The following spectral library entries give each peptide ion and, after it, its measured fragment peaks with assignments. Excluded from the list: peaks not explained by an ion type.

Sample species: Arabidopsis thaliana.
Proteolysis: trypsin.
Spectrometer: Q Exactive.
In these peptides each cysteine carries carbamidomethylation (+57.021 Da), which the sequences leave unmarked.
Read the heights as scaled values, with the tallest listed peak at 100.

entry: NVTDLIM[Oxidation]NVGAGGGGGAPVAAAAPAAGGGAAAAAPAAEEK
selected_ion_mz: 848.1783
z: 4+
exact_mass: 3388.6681
mz: [129.103, 141.103, 147.114, 169.098, 169.134, 186.125, 197.129, 201.124, 214.120, 240.136, 258.145, 268.167, 311.175, 339.206, 369.180, 410.242, 430.198, 481.281, 543.279, 644.329, 656.358, 705.360, 715.364, 786.400, 803.398, 857.440, 917.442, 928.476, 999.504, 1016.513, 1056.519, 1113.560, 1170.584, 1241.605, 1409.705, 1483.714, 1500.712, 1501.706]
y: [15, 11, 13, 13, 21, 26, 18, 12, 28, 24, 6, 24, 8, 17, 6, 22, 11, 25, 15, 100, 13, 28, 60, 56, 14, 55, 11, 38, 17, 23, 15, 10, 24, 11, 33, 10, 13, 15]
annotation: ["y1-H2O", "int AP-CO", "y1", "int AP", "int PV-CO", "a2", "int PV", "int VT", "b2", "int AAP", "y2-H2O", "int APV", "int AAAP", "int APVA", "int PAAE", "int PVAAA", "b4", "int PVAAAA", "b5", "y6", "b6", "y17^2", "y7", "y8", "b7", "y9", "b8", "y10", "y11", "b9", "y12", "y13", "y14", "y15", "y17", "b17-NH3", "b17", "b17 13C"]
Reliability: very high

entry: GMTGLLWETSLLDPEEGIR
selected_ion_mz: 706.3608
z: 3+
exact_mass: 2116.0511
mz: [159.092, 161.076, 171.114, 173.130, 175.120, 189.070, 199.109, 199.182, 201.124, 227.104, 227.178, 229.118, 345.227, 350.687, 442.210, 460.224, 474.271, 555.296, 573.312, 603.315, 683.340, 700.366, 741.382, 815.395, 928.473, 1058.503, 1128.595, 1229.652]
y: [3, 6, 2, 2, 10, 3, 2, 3, 6, 2, 2, 3, 10, 21, 2, 6, 15, 6, 2, 10, 3, 100, 3, 24, 17, 2, 2, 2]
annotation: ["imm(W)", "a2", "int GL", "int SL-CO", "y1", "b2", "int PE-CO", "int LL-CO", "int SL", "int PE", "int LL", "int LD", "y3", "y6^2", "b5-H2O", "b5", "y4", "b6-H2O", "b6", "y5", "y6-NH3", "y6", "b7-H2O", "y7", "y8", "b10-H2O", "y10", "y11"]
Reliability: very high